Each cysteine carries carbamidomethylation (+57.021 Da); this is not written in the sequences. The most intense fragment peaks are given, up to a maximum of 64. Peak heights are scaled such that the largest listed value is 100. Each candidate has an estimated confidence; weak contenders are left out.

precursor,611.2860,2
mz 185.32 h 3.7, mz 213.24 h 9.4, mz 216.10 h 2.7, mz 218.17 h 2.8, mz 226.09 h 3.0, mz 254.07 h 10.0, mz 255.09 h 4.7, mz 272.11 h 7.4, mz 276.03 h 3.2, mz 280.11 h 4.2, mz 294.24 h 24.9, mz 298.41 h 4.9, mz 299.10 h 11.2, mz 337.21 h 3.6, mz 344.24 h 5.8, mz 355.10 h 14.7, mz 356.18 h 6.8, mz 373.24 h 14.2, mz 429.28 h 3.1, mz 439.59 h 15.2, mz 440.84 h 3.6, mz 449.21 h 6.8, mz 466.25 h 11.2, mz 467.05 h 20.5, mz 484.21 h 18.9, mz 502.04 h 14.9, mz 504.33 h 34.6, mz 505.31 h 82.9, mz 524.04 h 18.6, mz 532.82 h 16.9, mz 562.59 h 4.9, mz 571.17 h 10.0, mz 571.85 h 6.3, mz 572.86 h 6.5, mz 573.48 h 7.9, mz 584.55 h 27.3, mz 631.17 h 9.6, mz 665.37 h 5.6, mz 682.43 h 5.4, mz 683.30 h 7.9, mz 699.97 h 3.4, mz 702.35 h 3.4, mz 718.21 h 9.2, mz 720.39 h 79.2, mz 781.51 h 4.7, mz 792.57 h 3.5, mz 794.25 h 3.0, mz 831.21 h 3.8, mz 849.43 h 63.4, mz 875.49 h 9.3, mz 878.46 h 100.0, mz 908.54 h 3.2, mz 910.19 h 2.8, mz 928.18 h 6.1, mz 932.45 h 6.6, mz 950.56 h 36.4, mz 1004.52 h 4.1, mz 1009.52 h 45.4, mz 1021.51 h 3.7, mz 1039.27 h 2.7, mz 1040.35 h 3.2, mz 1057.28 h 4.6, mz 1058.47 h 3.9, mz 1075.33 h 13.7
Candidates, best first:
#1 [Acetyl]-DNTEESPIFK (65%)
#2 other (35%)
Observed mass: 1220.557 Da
Identified fragments:
720.39 → y6+
849.43 → y7+
950.56 → y8+
504.33 → y4+
294.24 → y2+
484.21 → b4-H2O+
524.04 → y9-H2O++
532.82 → y9++
502.04 → b4+
355.10 → b3-H2O+
373.24 → b3+
1075.33 → b9+
254.07 → b2-H2O+
631.17 → b5+
718.21 → b6+
573.48 → y5-H2O+
272.11 → b2+
932.45 → y8-H2O+
702.35 → y6-H2O+

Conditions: Sample: Bacillus subtilis subsp. subtilis str. 168. Conditions of this sample: strain: 168; material: cells; medium: LB; extract: anti-FLAG affinity pull-down, in-gel tryptic digest. Cleaved with trypsin. For these measurements the instrument was Q Exactive Plus. The fragment scans are low resolution (about ±0.5 m/z).